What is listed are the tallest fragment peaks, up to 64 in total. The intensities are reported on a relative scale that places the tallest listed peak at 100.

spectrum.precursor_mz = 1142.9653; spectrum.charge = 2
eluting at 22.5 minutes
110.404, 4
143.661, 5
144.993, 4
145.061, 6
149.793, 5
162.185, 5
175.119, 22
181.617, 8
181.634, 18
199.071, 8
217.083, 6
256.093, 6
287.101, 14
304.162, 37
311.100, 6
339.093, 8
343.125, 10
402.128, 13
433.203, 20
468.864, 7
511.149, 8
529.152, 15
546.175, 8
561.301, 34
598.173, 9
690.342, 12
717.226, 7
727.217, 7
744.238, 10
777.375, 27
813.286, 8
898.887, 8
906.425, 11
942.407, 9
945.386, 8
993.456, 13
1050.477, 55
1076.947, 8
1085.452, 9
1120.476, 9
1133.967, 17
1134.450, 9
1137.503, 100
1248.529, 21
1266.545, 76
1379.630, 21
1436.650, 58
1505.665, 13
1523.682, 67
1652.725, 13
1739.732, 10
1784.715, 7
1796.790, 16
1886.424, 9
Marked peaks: 175.119 = y1 +R; 304.162 = y2 +E; 433.203 = y3 +E; 561.301 = y4 +K; 690.342 = y5 +E; 777.375 = y6 +S; 906.425 = y7 +E; 993.456 = y8 +S; 1050.477 = y9 +G; 1137.503 = y10 +S; 1266.545 = y11 +E; 1379.630 = y12 +L; 1436.650 = y13 +G; 1523.682 = y14 +S; 1652.725 = y15 +E; 1739.732 = y16 +S; 1796.790 = y17 +G; 898.887 = y17 2+; 942.407 = y18 2+ +S; 1085.452 = y21 2+ +GND; 287.101 = b3 +DGN; 402.128 = b4 +D; 546.175 = b6 +SG; 1120.476 = y10-NH3; 1248.529 = y11-H2O; 1505.665 = y14-H2O; 1076.947 = y21-NH3 2+; 529.152 = b6-NH3; 744.238 = b8-H2O; 145.061 = a2; 1133.967 = prec-H2O 2+; 1134.450 = prec-NH3 2+; 199.071 = internal SE-H2O; 217.083 = internal SE
Proposed peptide: DGNDSGSESGLESGSESEKEER
Reliability: 99%
Molecular formula: C86H137N27O46; Precursor mass error: -2.2 ppm; Precursor neutral mass: 2283.916 Da

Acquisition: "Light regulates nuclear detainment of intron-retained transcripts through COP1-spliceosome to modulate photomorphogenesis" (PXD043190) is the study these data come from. The specimen is from Arabidopsis thaliana. Enzyme used for proteolysis: trypsin. MS/MS on Orbitrap Fusion, fragmentation by HCD.